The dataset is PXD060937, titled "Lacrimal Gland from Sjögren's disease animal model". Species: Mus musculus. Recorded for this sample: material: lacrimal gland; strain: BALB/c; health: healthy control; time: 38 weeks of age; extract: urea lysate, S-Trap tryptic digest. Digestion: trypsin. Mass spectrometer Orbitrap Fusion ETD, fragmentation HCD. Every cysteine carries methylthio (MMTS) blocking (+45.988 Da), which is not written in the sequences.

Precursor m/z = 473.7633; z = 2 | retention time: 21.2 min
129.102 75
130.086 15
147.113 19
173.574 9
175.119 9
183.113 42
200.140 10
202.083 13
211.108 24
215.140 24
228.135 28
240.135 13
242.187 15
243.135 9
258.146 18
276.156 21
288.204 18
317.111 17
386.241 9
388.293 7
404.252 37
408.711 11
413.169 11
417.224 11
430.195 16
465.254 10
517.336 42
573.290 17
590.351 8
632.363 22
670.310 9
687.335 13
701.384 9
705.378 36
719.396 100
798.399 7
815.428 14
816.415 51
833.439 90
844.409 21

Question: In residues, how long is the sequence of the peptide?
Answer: 8 residues.

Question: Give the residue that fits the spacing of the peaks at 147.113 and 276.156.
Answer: Taking the difference yields 129.043, in agreement with glutamate (E), residue mass 129.043.

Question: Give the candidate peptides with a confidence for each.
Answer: LNSDIKEK
Match probability: 0.99

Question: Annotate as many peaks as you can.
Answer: {"129.102": "y1-H2O", "130.086": "y1-NH3", "147.113": "y1", "200.140": "a2", "202.083": "int. NS", "211.108": "b2-NH3", "228.135": "b2", "242.187": "int. IK", "258.146": "y2-H2O", "276.156": "y2", "317.111": "int. NSD", "386.241": "y3-H2O", "404.252": "y3", "408.711": "y7-NH3 2+", "413.169": "b4-NH3", "417.224": "y7 2+", "430.195": "b4", "465.254": "parent-NH3 2+", "517.336": "y4", "632.363": "y5", "701.384": "y6-H2O", "719.396": "y6", "815.428": "y7-H2O", "816.415": "y7-NH3", "833.439": "y7"}

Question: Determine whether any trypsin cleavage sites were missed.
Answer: Yes; the enzyme missed 1, after K6.

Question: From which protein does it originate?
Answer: Major urinary protein 4 (Mup4, P11590), residues 142 to 149 (shared; other genes: 1).

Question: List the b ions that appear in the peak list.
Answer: b2 and b4.

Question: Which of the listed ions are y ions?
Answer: y1, y2, y3, y4, y5, y6 and y7.